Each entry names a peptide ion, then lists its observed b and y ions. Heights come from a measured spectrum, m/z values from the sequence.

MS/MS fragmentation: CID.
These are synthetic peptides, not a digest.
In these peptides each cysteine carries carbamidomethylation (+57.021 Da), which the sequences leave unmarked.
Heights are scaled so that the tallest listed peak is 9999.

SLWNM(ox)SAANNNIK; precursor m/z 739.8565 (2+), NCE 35
260.197[193] "y2"
372.704[21] "y7++"
374.240[474] "y3"
387.203[457] "b3"
416.220[28] "y8++"
488.283[1305] "y4"
489.737[284] "y9++"
501.246[343] "b4"
546.759[479] "y10++"
602.326[2566] "y5"
639.798[9999] "y11++"
648.281[1216] "b5"
673.363[3767] "y6"
696.340[283] "y12++"
744.400[416] "y7"
806.350[837] "b7"
831.432[3515] "y8"
877.387[725] "b8"
978.467[1582] "y9"
991.430[496] "b9"
1092.510[3239] "y10"
1105.473[425] "b10"
1219.516[469] "b11"
1278.590[387] "y11"
1332.600[1372] "b12"

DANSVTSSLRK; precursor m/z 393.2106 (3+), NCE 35
147.113[205] "y1"
152.111[11] "y2++"
187.071[976] "b2"
252.169[54] "y4++"
295.685[110] "y5++"
301.114[165] "b3"
303.214[37] "y2"
346.208[738] "y6++"
388.146[86] "b4"
395.743[42] "y7++"
416.298[62] "y3"
439.259[1584] "y8++"
496.280[9999] "y9++"
503.330[213] "y4"
516.259[257] "b10++"
531.799[553] "y10++"
588.262[40] "b6"
590.362[74] "y5"
675.294[10] "b7"
691.410[61] "y6"
790.478[5] "y7"
877.510[2] "y8"

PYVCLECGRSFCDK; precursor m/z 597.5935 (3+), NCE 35
211.589[287] "y3++"
261.123[1567] "b2"
262.140[682] "y2"
285.123[215] "y4++"
360.192[687] "b3"
406.690[142] "y6++"
422.170[253] "y3"
435.200[373] "y7++"
515.216[1407] "y8++"
520.222[925] "b4"
568.255[2165] "b9++"
569.239[7582] "y4"
579.737[9999] "y9++"
611.771[364] "b10++"
633.307[499] "b5"
636.279[1139] "y10++"
656.271[760] "y5"
685.305[738] "b11++"
716.294[3405] "y11++"
762.349[337] "b6"
765.829[5312] "y12++"
812.372[558] "y6"
822.834[1027] "b13++"
847.360[3149] "y13++"
869.393[235] "y7"
922.380[194] "b7"
979.401[48] "b8"
1029.424[270] "y8"
1158.467[59] "y9"
1271.551[37] "y10"
1431.581[31] "y11"

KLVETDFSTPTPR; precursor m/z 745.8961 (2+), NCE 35
242.186[424] "b2"
272.172[520] "y2"
341.255[911] "b3"
373.219[109] "y3"
403.214[14] "y7++"
417.224[25] "b7++"
470.272[4519] "y4"
470.297[4519] "b4"
511.251[116] "y9++"
511.264[116] "b9++"
571.320[3593] "y5"
571.345[3593] "b5"
625.307[362] "y11++"
658.352[3650] "y6"
681.849[715] "y12++"
686.372[4257] "b6"
805.420[7489] "y7"
833.440[1394] "b7"
920.447[5600] "y8"
920.472[5600] "b8"
1021.495[9999] "y9"
1021.520[9999] "b9"
1118.573[156] "b10"
1150.537[7763] "y10"
1219.620[724] "b11"
1249.606[9145] "y11"
1316.673[287] "b12"
1362.690[4270] "y12"

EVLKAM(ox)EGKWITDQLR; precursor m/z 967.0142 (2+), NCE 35
288.203[70] "y2"
342.202[405] "b3"
416.262[8153] "y3"
437.721[111] "b8++"
470.297[576] "b4"
530.301[189] "y8++"
531.289[1282] "y4"
541.334[1522] "b5"
558.812[176] "y9++"
632.336[5668] "y5"
651.350[408] "b11++"
688.370[973] "b6"
696.851[488] "y11++"
732.369[1222] "y12++"
745.420[3803] "y6"
759.387[522] "b13++"
796.417[3938] "y13++"
817.412[1952] "b7"
823.416[106] "b14++"
852.959[4670] "y14++"
874.434[686] "b8"
879.958[548] "b15++"
902.493[3786] "y15++"
931.500[9999] "y7"
1002.529[2422] "b9"
1059.595[2220] "y8"
1116.616[7509] "y9"
1188.608[579] "b10"
1245.659[3681] "y10"
1301.692[2492] "b11"
1392.694[2866] "y11"
1402.740[388] "b12"
1463.731[4655] "y12"
1517.767[4477] "b13"
1591.826[375] "y13"
1645.825[201] "b14"
1704.910[189] "y14"
1758.909[815] "b15"

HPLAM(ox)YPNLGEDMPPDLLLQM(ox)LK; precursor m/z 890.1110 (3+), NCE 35
260.197[54] "y2"
268.149[60] "y4++"
348.203[1492] "b3"
365.173[124] "b6++"
381.233[163] "y6++"
407.232[487] "y3"
419.240[4162] "b4"
495.289[241] "y8++"
527.263[1131] "b9++"
535.291[479] "y4"
566.276[298] "b5"
592.341[9999] "y10++"
620.295[529] "b11++"
648.375[1150] "y5"
657.862[473] "y11++"
677.808[3886] "b12++"
715.375[559] "y12++"
729.339[1274] "b6"
743.329[5009] "b13++"
761.459[1266] "y6"
779.896[282] "y13++"
791.855[1277] "b14++"
808.407[557] "y14++"
826.392[1128] "b7"
840.381[274] "b15++"
864.949[629] "y15++"
874.543[611] "y7"
940.435[508] "b8"
970.497[263] "y17++"
989.570[518] "y8"
1010.979[367] "b18++"
1053.519[503] "b9"
1067.521[1202] "b19++"
1086.623[1637] "y9"
1110.540[514] "b10"
1125.546[69] "y19++"
1131.550[1105] "b20++"
1161.065[238] "y20++"
1183.676[4770] "y10"
1205.068[609] "b21++"
1217.607[164] "y21++"
1239.583[415] "b11"
1261.610[1186] "b22++"
1314.716[289] "y11"
1354.610[415] "b12"
1429.743[341] "y12"
1485.650[2776] "b13"
1558.786[191] "y13"
1582.703[47] "b14"
1615.807[72] "y14"

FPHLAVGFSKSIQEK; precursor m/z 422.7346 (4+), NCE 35
147.113[352] "y1"
191.597[58] "b3++"
244.813[210] "y6+++"
245.128[210] "b2"
248.139[229] "b4++"
259.153[172] "y4++"
276.155[259] "y2"
283.658[1068] "b5++"
302.669[282] "y5++"
333.192[540] "b6++"
341.854[541] "y9+++"
361.703[310] "b7++"
362.203[264] "b10+++"
366.716[619] "y6++"
374.877[419] "y10+++"
382.187[1126] "b3"
391.213[460] "b11+++"
398.556[445] "y11+++"
404.214[1742] "y3"
410.232[2112] "y7++"
435.237[179] "b8++"
436.250[300] "y12+++"
471.594[307] "b13+++"
481.937[942] "y13+++"
483.766[1188] "y8++"
495.271[1004] "b4"
512.277[9999] "y9++"
514.288[6757] "y14+++"
514.609[7812] "b14+++"
517.298[326] "y4"
542.801[691] "b10++"
561.811[5532] "y10++"
566.309[1590] "b5"
586.317[375] "b11++"
597.330[1686] "y11++"
604.330[1276] "y5"
653.872[1189] "y12++"
665.377[511] "b6"
706.888[87] "b13++"
722.398[471] "b7"
722.401[471] "y13++"
732.425[188] "y6"
771.409[18] "b14++"
819.457[126] "y7"
869.467[118] "b8"
956.499[50] "b9"
966.525[2] "y8"
1023.547[28] "y9"

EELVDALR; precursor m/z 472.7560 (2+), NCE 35
175.119[4309] "y1"
237.637[78] "y4++"
259.092[951] "b2"
287.171[260] "y5++"
288.203[4221] "y2"
343.713[2639] "y6++"
359.240[9999] "y3"
372.177[1131] "b3"
408.235[737] "y7++"
474.267[33] "y4"
573.336[4951] "y5"
586.272[752] "b5"
657.309[180] "b6"
686.420[2080] "y6"
770.393[207] "b7"
815.462[177] "y7"

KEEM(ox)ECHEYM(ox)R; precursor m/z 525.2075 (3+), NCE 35
175.119[375] "y1"
258.145[447] "b2"
322.154[113] "y2"
332.136[222] "b5++"
376.163[1304] "y5++"
387.187[607] "b3"
412.152[167] "b6++"
456.179[5273] "y6++"
480.681[2125] "b7++"
485.218[2394] "y3"
520.700[188] "y7++"
534.223[144] "b4"
545.202[1246] "b8++"
594.218[2197] "y8++"
614.260[2863] "y4"
626.734[1040] "b9++"
658.739[3444] "y9++"
663.265[1955] "b5"
700.252[626] "b10++"
723.260[9999] "y10++"
751.319[872] "y5"
823.296[557] "b6"
911.350[32] "y6"
960.355[23] "b7"